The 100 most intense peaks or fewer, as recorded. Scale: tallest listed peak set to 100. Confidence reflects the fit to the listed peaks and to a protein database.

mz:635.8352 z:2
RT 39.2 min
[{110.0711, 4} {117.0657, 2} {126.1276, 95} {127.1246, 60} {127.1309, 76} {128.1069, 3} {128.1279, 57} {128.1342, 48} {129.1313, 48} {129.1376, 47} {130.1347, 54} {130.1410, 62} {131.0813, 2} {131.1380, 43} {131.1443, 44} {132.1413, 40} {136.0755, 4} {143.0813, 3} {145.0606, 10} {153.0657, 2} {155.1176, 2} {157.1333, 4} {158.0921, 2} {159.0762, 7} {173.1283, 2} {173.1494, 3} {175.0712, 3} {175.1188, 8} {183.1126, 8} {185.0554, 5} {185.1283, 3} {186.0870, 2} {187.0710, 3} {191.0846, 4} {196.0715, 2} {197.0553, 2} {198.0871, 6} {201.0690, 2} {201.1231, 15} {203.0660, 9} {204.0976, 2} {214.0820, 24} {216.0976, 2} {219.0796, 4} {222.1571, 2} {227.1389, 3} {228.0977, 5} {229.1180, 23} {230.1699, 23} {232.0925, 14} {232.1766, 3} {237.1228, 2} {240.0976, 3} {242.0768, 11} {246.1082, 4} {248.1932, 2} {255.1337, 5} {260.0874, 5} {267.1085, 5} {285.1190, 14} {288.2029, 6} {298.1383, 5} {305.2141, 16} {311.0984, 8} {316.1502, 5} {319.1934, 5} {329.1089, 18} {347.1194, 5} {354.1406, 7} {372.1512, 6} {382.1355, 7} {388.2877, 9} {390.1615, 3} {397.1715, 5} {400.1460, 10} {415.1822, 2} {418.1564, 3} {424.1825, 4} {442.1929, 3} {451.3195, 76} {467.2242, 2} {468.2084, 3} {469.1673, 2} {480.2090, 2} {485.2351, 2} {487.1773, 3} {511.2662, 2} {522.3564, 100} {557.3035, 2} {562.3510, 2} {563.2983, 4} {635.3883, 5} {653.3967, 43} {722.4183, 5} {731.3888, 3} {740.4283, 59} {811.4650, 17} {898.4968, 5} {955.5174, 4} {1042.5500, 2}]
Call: LDSGSASMAK(+304.21)
Certainty: very high, 99%
Also possible: none
Modified residues: a TMTpro tag on K10
Molecular formula: C46[13C]7H92N12[15N]2O19S
Bond coverage: 8 of 9
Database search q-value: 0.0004
Protein's organism: Mus musculus
Matched peaks:
  451.32 y1
  522.36 y2
  653.40 y3
  740.43 y4
  811.47 y5
  898.50 y6
  955.52 y7
  1042.55 y8
  229.12 b2
  316.15 b3
  635.39 y3-H2O
  722.42 y4-H2O
  298.14 b3-H2O
  442.19 b5-H2O
  201.12 a2
  117.07 internal SG-CO
  131.08 internal SA-CO
  145.06 internal SG
  159.08 internal SA
  175.07 internal DS-CO
  185.06 internal DS-H2O
  191.08 internal SM-CO
  198.09 internal GSA-H2O
  201.07 internal SM-H2O
  203.07 internal DS
  214.08 internal SGS-H2O
  216.10 internal GSA
  219.08 internal SM
  228.10 internal SAS-H2O
  232.09 internal SGS
  242.08 internal DSG-H2O
  246.11 internal SAS
  260.09 internal DSG
  347.12 internal DSGS
  305.21 whole tag
  126.13 reporter ion
  127.12 reporter ion
  127.13 reporter ion
  128.13 reporter ion
  128.13 reporter ion
  129.13 reporter ion
  129.14 reporter ion
  130.13 reporter ion
  130.14 reporter ion
  131.14 reporter ion
  131.14 reporter ion
  132.14 reporter ion

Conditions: The biological material was derived from Mus musculus. Recorded for this sample: material: chondrocytes; extract: total protein (unenriched); fraction: 05. The protease here was trypsin. The instrument was Orbitrap Fusion Lumos.